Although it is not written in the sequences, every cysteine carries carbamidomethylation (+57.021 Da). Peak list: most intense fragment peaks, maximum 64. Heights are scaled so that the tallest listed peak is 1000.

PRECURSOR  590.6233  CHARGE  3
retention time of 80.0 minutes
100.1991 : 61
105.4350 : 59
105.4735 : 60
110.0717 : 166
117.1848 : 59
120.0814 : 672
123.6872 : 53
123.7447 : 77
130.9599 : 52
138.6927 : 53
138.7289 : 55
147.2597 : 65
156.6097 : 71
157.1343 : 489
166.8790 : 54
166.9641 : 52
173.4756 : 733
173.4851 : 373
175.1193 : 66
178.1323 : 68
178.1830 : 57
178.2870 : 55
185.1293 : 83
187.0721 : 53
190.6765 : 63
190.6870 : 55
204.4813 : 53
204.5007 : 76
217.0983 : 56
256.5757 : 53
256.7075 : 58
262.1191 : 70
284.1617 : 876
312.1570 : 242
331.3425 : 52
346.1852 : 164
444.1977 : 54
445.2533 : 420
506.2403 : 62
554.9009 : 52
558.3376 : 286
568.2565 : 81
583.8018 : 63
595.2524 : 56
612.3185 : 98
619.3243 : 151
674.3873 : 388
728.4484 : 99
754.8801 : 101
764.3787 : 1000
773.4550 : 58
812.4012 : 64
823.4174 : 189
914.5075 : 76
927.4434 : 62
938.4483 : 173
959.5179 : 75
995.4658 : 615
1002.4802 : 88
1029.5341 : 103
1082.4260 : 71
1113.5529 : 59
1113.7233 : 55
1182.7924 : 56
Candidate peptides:
* FNGEVGHDADGLIVNGR - 99%
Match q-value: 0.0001
Organism: Nitratidesulfovibrio vulgaris
Observed mass: 1768.848 Da
Explained peaks:
175.1193	y(1)
346.1852	y(3)
445.2533	y(4)
558.3376	y(5)
728.4484	y(7)
914.5075	y(9)
1029.5341	y(10)
583.8018	y(11)++
612.3185	y(12)++
754.8801	y(15)++
262.1191	b(2)
1082.4260	b(11)-NH3
110.0717	immonium H
120.0814	immonium F
Looks chimeric with: VVGQEEAVDAVSEAVLR (3+, m/z 590.98): y(6) 674.3873, y(7) 773.4550, b(9) 927.4434, y(9) 959.5179

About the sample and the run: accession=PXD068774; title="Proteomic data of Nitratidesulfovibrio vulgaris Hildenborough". Organism: Nitratidesulfovibrio vulgaris str. Hildenborough. Cell pellets freeze-thaw lysed, deoxycholate, DTT/IAA, in-solution trypsin digestion, BSA spike, C18 ziptip desalting; nanoLC C18 120-min gradient, Orbitrap Fusion positive mode, CID MS2 in ion trap, label-free. Recorded for this sample: strain: Hildenborough DSM 644; material: whole cell pellet; treatment: no sulfamethoxazole; dose: 0 µM; medium: hydrogen, acetate, sulfate; time: day 31, late stationary phase; extract: tryptic digest of crude extract. Digestion was done with trypsin. Fragmentation was carried out by HCD, with Orbitrap Fusion as the instrument.